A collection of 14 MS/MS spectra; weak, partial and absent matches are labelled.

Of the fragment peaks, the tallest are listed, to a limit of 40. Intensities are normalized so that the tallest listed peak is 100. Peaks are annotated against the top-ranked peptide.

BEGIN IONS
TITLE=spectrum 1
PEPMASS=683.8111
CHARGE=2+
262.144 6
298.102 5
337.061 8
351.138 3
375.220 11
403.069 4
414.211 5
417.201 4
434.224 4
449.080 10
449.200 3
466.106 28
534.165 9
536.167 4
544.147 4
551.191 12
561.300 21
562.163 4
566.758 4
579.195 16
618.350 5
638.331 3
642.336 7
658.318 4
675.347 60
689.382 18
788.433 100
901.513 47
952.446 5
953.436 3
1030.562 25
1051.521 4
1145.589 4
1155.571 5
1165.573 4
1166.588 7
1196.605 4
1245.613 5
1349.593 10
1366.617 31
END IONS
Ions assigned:
y2 +DK: 262.14
y3 +L: 375.22
y4 +W: 561.30
y5 +N: 675.35
y6 +I: 788.43
y7 +I: 901.51
y8 +E: 1030.56
b2 +C(cys)N: 337.06
b3 +E: 466.11
b4 +I: 579.20
y5-NH3: 658.32
b3-NH3: 449.08
b4-NH3: 562.16
precursor: 1366.62
int INW: 414.21
Rank 1: C(cys)NEIINWLDK 0.85
Modifications: cysteinylation on C1
Bond coverage: 7 of 9
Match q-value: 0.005

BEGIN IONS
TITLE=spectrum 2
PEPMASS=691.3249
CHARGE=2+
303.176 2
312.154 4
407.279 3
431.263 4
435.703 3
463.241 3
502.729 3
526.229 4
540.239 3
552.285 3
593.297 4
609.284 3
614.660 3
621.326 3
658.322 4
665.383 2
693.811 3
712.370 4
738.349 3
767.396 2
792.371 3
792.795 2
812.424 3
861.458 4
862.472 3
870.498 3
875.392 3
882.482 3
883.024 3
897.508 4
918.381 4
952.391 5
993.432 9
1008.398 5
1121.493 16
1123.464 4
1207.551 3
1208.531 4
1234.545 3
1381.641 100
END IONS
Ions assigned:
y4: 431.26
y8: 993.43
y9 +Q: 1121.49
b4: 526.23
y10-NH3(2+): 609.28
precursor: 1381.64
Rank 1: FLQDYFDGNLK with a sodium ion in place of a proton (+21.982 Da) (unlocalised) 0.90

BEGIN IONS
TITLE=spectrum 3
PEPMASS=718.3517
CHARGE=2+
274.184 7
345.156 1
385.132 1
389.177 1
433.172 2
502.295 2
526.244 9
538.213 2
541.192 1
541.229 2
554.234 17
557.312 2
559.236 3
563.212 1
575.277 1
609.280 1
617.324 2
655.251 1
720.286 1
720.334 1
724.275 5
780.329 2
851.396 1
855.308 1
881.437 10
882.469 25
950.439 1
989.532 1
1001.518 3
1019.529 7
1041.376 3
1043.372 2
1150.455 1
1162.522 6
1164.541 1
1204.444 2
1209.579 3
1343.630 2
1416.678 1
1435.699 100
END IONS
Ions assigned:
y2 +VR: 274.18
y5 +APD: 557.31
y8 +PEV: 882.47
y9 +H: 1019.53
b5: 554.23
b7 +PE: 780.33
b9 +VA: 950.44
b11 +PD: 1162.52
y9-H2O: 1001.52
a5: 526.24
precursor: 1435.70
Rank 1: (pyro)-EAAYHPEVAPDVR 0.65

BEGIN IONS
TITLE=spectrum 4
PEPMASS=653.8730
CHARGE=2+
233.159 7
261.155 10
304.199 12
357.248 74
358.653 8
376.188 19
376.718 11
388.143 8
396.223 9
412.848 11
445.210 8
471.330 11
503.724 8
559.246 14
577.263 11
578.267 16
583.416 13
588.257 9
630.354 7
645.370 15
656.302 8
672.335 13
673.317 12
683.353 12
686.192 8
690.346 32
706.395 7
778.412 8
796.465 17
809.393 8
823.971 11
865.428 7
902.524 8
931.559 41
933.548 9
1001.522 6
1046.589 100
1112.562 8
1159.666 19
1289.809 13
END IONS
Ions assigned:
y3 +PIK: 357.25
y5 +II: 583.42
y8 +FNS: 931.56
y9 +D: 1046.59
y10 +L: 1159.67
b2 +FL: 261.16
b3 +D: 376.19
precursor-NH3(2+): 645.37
Rank 1: FLDFNSIIPIK 0.99
Modifications: none
Bond coverage: 5 of 10
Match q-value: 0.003

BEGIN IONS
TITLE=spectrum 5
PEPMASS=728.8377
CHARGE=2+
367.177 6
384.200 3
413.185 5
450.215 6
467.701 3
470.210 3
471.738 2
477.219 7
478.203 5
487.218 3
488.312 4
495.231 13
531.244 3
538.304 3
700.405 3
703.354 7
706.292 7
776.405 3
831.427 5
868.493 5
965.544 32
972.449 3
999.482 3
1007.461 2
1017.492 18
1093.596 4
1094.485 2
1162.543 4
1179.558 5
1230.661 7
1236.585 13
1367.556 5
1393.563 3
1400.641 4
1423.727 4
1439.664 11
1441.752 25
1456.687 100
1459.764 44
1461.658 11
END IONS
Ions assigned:
y4: 450.22
y7 +GT(-h2o)L: 703.35
y9 +GA: 831.43
y12 +YGQ: 1179.56
y13 +G: 1236.59
b11: 1007.46
b12 +S: 1094.49
y10-NH3(2+): 471.74
y11-NH3: 999.48
y12-NH3: 1162.54
Rank 1: GYGYGQGAGT(-h2o)LSTDK 0.35

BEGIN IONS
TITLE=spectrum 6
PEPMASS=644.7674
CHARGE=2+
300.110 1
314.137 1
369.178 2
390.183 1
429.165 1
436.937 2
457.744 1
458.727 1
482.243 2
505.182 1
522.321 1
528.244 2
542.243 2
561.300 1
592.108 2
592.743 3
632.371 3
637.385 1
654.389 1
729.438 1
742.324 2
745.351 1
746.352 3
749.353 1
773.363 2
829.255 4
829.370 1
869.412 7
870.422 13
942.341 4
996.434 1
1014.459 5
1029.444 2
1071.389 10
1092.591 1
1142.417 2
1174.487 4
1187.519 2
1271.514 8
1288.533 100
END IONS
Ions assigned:
y7: 829.37
y9 +GQ: 1014.46
y10 +C(cam): 1174.49
b7: 829.26
b8 +I: 942.34
b9 +E: 1071.39
b10 +A: 1142.42
y9-H2O: 996.43
precursor: 1288.53
Rank 1: NC(cam)GQMSEIEAK and a sodium ion in place of a proton (+21.982 Da), position not fixed by the fragments 0.90

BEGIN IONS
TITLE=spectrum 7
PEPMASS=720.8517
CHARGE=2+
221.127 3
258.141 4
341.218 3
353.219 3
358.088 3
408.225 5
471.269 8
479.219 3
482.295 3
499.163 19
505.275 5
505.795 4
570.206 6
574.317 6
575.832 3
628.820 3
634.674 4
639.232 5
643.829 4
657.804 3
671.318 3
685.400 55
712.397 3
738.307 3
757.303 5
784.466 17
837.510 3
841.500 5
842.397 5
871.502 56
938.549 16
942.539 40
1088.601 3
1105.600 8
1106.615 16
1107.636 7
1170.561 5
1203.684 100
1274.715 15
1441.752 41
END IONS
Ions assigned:
y4: 471.27
y6 +LT: 685.40
y7 +V: 784.47
y8 +S: 871.50
y9 +A: 942.54
y10 +Y: 1105.60
b3 +C(cys)LY: 499.16
b4 +A: 570.21
b5-H2O: 639.23
Rank 1: C(cys)LYASVLTAQPR 0.85
Modifications: cysteinylation on C1
Bond coverage: 6 of 11
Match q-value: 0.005

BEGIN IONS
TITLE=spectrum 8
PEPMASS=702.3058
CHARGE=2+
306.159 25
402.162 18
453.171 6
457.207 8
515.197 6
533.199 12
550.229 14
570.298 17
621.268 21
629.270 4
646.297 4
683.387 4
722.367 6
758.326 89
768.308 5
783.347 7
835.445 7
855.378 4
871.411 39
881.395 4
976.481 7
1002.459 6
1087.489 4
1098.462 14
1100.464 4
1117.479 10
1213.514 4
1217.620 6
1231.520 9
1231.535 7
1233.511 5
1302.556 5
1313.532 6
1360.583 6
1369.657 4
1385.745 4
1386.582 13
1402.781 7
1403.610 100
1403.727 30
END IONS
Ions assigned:
y2 +MR: 306.16
y4 +EN(deam): 550.23
y5 +A: 621.27
y6 +H: 758.33
y7 +I: 871.41
y8 +M: 1002.46
y9 +D: 1117.48
y10 +N: 1231.52
y11 +A: 1302.56
b4: 402.16
b5 +M: 533.20
b7 +IH: 783.35
b10 +AEN(deam): 1098.46
y9-NH3: 1100.46
y10-H2O: 1213.51
b5-H2O: 515.20
precursor: 1403.61
int HAEN(deam): 453.17
Rank 1: TANDMIHAEN(deam)MR 0.99
Modifications: deamidation on N10
Bond coverage: 9 of 11
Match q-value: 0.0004

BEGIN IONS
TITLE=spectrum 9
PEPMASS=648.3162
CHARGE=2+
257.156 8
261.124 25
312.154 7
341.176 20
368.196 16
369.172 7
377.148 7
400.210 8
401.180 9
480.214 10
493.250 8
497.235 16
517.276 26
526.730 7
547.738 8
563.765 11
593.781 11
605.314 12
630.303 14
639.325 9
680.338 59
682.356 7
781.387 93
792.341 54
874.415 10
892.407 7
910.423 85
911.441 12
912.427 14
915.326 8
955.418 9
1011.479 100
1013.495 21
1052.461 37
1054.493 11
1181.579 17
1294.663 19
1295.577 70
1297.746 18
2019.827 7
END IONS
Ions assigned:
y4: 517.28
y5 +Y: 680.34
y6 +T: 781.39
y7 +E: 910.42
y8 +T: 1011.48
y3-NH3: 401.18
b4-H2O: 368.20
b5-H2O: 497.24
Rank 1: GNLTETYVQDR 0.99
Modifications: none
Bond coverage: 5 of 10
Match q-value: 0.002

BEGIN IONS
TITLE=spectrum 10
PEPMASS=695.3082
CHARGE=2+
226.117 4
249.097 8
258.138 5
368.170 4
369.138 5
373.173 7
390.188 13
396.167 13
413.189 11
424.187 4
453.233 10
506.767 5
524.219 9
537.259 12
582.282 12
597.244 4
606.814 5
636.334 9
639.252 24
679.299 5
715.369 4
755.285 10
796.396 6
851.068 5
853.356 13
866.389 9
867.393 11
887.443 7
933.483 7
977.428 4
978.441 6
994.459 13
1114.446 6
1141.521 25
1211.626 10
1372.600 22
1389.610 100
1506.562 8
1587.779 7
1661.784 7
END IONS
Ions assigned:
y4: 537.26
y5 +V: 636.33
y7 +DD: 866.39
y8 +Q: 994.46
y9 +F: 1141.52
b2 +(pyro)-EH: 249.10
b3 +F: 396.17
b4 +Q: 524.22
b5 +D: 639.25
b7 +DV: 853.36
b9 +FN: 1114.45
y3-NH3: 373.17
y8-NH3: 977.43
a3: 368.17
precursor: 1389.61
Rank 1: (pyro)-EHFQDDVFNEK 0.75

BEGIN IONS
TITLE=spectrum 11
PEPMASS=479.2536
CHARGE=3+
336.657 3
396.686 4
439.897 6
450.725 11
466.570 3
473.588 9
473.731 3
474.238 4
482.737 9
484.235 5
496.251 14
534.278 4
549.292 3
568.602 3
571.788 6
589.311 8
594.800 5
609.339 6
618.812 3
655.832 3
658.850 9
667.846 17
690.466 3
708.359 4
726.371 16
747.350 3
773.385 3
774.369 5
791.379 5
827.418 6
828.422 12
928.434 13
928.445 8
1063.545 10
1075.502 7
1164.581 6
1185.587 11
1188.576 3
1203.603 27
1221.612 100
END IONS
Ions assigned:
y5: 589.31
y6 +H: 726.37
y7 +T: 827.42
y8(2+) +H: 482.74
y9 +V: 1063.55
y10 +T: 1164.58
y11 +G: 1221.61
y12(2+) +L: 667.85
b6: 609.34
b11(2+): 571.79
y6-H2O: 708.36
y8-H2O(2+): 473.73
y11-H2O: 1203.60
y12-H2O(2+): 658.85
Rank 1: TLGTVHTHSAHFK 0.99
Modifications: none
Bond coverage: 9 of 12
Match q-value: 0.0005

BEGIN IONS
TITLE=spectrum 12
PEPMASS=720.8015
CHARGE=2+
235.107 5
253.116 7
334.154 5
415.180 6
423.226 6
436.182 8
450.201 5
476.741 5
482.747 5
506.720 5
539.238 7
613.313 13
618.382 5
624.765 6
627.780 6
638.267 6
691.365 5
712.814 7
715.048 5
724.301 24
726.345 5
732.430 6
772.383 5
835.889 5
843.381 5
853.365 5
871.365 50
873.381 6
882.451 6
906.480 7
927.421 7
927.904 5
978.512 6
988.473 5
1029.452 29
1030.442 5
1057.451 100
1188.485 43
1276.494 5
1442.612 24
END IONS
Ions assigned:
y2 +SF: 253.12
b6: 724.30
b7 +F: 871.37
b7(2+): 436.18
b8 +W: 1057.45
b9 +M: 1188.49
b10(2+) +S: 638.27
y2-H2O: 235.11
b7-H2O: 853.37
a8: 1029.45
int FW: 334.15
Rank 1: RHEDGEFWMSF 0.98
Modifications: none
Bond coverage: 5 of 10
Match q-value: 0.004

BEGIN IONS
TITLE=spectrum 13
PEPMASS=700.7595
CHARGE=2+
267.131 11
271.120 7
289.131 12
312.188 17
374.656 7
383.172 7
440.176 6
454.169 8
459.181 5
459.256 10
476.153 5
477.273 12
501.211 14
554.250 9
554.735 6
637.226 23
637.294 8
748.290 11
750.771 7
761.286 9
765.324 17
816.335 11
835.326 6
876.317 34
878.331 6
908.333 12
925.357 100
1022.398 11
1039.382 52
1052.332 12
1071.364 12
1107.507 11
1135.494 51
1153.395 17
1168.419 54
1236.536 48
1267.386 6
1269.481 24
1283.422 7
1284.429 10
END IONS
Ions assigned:
y7: 876.32
y8 +Y: 1039.38
y9 +E: 1168.42
y10 +T: 1269.48
b10: 1283.42
b10+i: 1284.43
Rank 1: MTEYDC(cam)EFANV plus a sodium ion in place of a proton (+21.982 Da), site not determined 0.90

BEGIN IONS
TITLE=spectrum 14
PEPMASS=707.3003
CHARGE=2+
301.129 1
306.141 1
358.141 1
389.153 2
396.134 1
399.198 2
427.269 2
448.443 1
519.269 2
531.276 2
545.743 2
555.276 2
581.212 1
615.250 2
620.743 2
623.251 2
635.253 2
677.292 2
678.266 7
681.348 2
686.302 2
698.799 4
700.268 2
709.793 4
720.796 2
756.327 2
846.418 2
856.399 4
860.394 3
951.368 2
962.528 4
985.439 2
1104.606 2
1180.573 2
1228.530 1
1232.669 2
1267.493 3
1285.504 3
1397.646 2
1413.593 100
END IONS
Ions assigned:
y4: 581.21
y5 +P: 678.27
b5: 623.25
b10: 1267.49
precursor: 1413.59
Rank 1: GELYC(cam)LPC(cam)HDK, carrying a sodium ion in place of a proton (+21.982 Da) at an undetermined site 0.40

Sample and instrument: The origin of the sample is Homo sapiens. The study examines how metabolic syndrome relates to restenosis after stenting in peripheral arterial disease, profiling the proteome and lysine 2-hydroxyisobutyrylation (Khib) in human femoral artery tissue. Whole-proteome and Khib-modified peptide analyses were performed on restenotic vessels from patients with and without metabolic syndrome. Digestion of the proteins employed trypsin. Acquired on timsTOF Pro. These are deconvoluted peaks, so an ion of higher charge, the precursor included, can appear at its 1+ m/z.